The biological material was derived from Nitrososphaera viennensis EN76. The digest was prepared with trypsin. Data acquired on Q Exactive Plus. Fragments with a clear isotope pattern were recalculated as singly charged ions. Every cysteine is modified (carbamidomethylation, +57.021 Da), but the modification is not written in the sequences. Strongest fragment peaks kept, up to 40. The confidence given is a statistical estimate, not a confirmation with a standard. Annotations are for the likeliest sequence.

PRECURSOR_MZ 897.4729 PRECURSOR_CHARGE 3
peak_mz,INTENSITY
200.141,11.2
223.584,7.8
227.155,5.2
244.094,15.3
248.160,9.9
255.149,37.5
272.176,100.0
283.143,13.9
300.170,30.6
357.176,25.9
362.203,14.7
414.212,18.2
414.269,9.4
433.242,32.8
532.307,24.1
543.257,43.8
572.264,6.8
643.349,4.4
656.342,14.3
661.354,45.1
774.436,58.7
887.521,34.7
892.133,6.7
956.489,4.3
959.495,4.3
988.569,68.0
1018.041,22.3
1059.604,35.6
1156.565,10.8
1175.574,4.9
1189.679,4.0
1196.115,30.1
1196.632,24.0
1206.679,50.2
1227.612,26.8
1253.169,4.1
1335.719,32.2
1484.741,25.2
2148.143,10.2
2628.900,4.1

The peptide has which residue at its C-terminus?
K (lysine).

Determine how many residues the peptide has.
24 residues in total.

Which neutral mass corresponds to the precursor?
2689.397 Da, found by subtracting 1.00728 from the m/z and multiplying the difference by 3.

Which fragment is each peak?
[(248.160, "y2+"), (362.203, "y3+"), (433.242, "y4+"), (532.307, "y5+"), (661.354, "y6+"), (774.436, "y7+"), (887.521, "y8+"), (988.569, "y9+"), (1059.604, "y10+"), (1206.679, "y11+"), (1335.719, "y12+"), (1018.041, "y19++"), (2148.143, "y20+"), (1196.115, "y22++"), (300.170, "b2+"), (414.212, "b3+"), (543.257, "b4+"), (656.342, "b5+"), (956.489, "b8+"), (1156.565, "b10+"), (1227.612, "b11+"), (1484.741, "b13+"), (643.349, "y6-H2O+"), (272.176, "a2+"), (200.141, "internal AK"), (244.094, "internal NE"), (357.176, "internal LNE")]

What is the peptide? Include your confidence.
WLNEIGKDEAAKEFATLIEVANTK
Posterior probability: 99%
Could also be: -

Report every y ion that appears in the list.
y2, y3, y4, y5, y6, y7, y8, y9, y10, y11, y12, y19, y20 and y22.

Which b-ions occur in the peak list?
b2, b3, b4, b5, b8, b10, b11 and b13.